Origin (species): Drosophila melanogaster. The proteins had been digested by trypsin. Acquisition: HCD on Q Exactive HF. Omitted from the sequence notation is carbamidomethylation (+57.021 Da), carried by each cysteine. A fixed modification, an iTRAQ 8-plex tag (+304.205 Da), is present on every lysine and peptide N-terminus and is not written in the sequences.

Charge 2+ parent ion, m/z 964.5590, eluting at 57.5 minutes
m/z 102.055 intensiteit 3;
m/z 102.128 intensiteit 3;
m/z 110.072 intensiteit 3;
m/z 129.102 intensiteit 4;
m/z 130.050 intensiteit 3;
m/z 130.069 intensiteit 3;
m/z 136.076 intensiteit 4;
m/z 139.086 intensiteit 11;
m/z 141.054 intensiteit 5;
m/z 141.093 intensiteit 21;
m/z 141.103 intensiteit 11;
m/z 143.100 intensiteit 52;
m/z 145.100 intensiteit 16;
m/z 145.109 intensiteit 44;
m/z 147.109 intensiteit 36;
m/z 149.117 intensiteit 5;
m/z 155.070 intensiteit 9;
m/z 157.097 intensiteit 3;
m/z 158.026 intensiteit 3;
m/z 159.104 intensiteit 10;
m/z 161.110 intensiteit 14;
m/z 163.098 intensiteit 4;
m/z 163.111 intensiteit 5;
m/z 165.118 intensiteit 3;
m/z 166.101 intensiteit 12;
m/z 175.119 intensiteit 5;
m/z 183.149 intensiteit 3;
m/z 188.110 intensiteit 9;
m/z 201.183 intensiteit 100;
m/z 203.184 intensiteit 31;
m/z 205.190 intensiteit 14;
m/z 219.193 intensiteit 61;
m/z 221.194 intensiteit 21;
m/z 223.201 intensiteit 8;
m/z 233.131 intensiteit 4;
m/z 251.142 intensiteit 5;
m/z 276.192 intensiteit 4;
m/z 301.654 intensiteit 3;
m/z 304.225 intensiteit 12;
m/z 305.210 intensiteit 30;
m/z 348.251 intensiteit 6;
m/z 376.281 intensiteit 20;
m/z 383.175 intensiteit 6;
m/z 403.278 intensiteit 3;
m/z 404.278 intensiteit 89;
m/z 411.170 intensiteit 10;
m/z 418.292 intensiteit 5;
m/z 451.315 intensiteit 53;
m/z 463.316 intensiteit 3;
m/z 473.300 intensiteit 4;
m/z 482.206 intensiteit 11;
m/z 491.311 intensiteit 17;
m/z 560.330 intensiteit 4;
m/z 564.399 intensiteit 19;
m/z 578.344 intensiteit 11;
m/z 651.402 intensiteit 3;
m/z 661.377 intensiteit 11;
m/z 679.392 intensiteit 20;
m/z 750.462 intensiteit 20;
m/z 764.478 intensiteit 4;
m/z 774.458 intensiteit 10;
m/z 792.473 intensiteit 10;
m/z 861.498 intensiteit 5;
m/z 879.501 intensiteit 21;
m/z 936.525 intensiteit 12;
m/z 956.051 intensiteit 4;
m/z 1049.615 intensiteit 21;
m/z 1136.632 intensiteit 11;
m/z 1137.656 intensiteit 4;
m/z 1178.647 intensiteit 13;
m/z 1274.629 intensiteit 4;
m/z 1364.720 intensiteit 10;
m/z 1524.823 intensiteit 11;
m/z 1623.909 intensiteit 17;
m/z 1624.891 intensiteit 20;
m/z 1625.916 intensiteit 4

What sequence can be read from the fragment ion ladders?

Since the precursor at m/z 964.5590 has charge 2+, its neutral mass is 1927.103 Da.

y series from the C-terminal end, starting value H2O + H+ (19.018):
y1 451.315: +432.297 = K(+304.21)
y2 564.399: +113.084 = L/I
y? 750.462: +186.063 = a gap that fits W, or A + D, or E + G (order open)
y? 1136.632: +386.170 = residues not identified by this step
y? 1524.823: +388.191 = residues not identified by this step
Gap from the last y ion to MH+: 403.29 = V with the terminal +304.21

With a proton (1.007) as the starting point, the b ladder from the N-terminus reads:
b1 404.278: +403.271 = V with the terminal +304.21
b2 491.311: +87.033 = S
b3 578.344: +87.033 = S
b4 679.392: +101.048 = T
b5 792.473: +113.081 = L/I
b6 879.501: +87.028 = S
b7 936.525: +57.024 = G
b8 1049.615: +113.090 = L/I
b9 1178.647: +129.032 = E
b? 1364.720: +186.073 = a gap that fits W, or A + D, or E + G (order open)
Final b -> MH+ less water: 545.38 = a gap that fits K(+304.21) + L/I (order open)

From these steps alone: VSSTLSGLE[gap 186.073]LK. Any L could be I.

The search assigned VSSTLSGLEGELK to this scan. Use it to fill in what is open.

- GE: calculated 186.064, observed 186.073
Its calculated mass is 1927.109 Da, and the precursor gives 1927.103.

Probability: 0.99
Peak labels: [(102.055, "imm. E"), (305.210, "intact tag"), (376.281, "a1"), (404.278, "b1"), (451.315, "y1"), (463.316, "a2"), (473.300, "b2-H2O"), (491.311, "b2"), (560.330, "b3-H2O"), (564.399, "y2"), (578.344, "b3"), (661.377, "b4-H2O"), (679.392, "b4"), (750.462, "y4"), (764.478, "a5"), (774.458, "b5-H2O"), (792.473, "b5"), (861.498, "b6-H2O"), (879.501, "b6"), (936.525, "b7"), (956.051, "precursor-NH3++"), (1049.615, "b8"), (1136.632, "y8"), (1178.647, "b9"), (1364.720, "b11"), (1524.823, "y12")]